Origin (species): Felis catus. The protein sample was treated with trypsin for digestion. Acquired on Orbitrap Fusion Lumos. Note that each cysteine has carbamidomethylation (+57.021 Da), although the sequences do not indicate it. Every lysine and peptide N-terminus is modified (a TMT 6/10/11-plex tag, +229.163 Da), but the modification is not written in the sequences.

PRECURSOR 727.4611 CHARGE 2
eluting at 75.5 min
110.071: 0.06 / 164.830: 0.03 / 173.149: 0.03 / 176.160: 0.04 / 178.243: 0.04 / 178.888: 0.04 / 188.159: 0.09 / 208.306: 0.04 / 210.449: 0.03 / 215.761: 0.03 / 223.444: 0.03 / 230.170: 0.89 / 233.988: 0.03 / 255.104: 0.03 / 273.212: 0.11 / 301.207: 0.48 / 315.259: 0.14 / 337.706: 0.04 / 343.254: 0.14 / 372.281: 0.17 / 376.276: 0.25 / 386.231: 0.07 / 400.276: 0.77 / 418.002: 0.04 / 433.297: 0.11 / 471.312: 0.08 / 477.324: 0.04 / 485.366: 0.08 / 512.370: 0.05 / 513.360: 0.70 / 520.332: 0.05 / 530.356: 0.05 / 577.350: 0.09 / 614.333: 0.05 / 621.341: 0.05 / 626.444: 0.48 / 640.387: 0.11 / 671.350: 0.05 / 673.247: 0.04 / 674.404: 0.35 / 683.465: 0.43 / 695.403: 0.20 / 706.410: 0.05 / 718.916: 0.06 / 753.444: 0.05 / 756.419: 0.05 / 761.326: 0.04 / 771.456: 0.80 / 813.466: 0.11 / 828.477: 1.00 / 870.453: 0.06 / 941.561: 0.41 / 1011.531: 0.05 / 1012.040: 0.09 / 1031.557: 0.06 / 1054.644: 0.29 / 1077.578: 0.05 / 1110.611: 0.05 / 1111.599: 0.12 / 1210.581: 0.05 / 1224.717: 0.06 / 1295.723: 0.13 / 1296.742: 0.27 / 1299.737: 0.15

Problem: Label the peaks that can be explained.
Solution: tag ion = 230.170 | a1+ = 273.212 | b1+ = 301.207 | y5++ = 337.706 | a2+ = 372.281 | y1+ = 376.276 | y6++ = 386.231 | b2+ = 400.276 | y2+ = 433.297 | a3+ = 485.366 | b3+ = 513.360 | y3+ = 520.332 | y4+ = 577.350 | b4+ = 626.444 | y5+ = 674.404 | b5+ = 683.465 | y6-H2O+ = 753.444 | y6+ = 771.456 | y7+ = 828.477 | y8+ = 941.561 | y9+ = 1054.644

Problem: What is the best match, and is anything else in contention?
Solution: AVILGPPGSGK (very strong, 99%)

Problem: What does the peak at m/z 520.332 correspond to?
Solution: Ion y3+ is the peak at m/z 520.332: the last 3 residues (SGK), charge 1+.

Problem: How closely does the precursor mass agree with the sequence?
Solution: The mass error is +0.4 ppm, as the calculated m/z is 727.4608.

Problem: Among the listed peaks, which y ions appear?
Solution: y1, y2, y3, y4, y5, y6, y7, y8 and y9.

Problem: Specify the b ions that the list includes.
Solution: b1, b2, b3, b4 and b5.